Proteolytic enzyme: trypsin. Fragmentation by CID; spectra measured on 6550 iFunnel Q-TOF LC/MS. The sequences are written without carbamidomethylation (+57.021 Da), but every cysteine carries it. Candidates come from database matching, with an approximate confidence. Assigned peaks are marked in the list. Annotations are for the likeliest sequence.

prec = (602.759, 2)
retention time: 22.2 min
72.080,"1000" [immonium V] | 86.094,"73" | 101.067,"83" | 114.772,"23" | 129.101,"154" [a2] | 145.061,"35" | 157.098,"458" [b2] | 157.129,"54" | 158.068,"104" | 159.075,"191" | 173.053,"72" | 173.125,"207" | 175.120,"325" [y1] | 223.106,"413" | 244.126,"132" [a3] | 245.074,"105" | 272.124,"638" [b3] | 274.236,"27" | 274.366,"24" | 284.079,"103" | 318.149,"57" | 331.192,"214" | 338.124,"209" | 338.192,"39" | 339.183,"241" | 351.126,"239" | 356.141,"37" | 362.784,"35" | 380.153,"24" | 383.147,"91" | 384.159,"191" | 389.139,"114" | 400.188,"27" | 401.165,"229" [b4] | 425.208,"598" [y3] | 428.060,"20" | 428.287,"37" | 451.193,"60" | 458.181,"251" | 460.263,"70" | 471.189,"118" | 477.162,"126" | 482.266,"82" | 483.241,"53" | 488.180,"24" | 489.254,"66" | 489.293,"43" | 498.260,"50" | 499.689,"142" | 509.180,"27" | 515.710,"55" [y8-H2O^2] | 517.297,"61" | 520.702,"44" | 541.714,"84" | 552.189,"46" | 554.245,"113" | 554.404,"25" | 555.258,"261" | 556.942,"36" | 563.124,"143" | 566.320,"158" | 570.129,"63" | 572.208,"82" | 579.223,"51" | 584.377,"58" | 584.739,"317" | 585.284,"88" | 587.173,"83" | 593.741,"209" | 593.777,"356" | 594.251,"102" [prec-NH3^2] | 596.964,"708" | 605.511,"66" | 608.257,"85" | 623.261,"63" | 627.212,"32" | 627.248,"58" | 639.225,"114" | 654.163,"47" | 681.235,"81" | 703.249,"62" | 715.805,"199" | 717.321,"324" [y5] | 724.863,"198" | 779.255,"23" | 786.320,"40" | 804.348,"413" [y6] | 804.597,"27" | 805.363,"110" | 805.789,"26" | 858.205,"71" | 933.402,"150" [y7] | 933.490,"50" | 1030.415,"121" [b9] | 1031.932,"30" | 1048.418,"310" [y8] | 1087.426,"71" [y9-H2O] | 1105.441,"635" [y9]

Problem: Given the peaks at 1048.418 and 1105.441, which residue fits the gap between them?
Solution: gap=57.023; residue=glycine (G); residue mass=57.021

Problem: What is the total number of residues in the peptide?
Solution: It contains 10 residues.

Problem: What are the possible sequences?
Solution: VGDESYESYR (confident, 99%)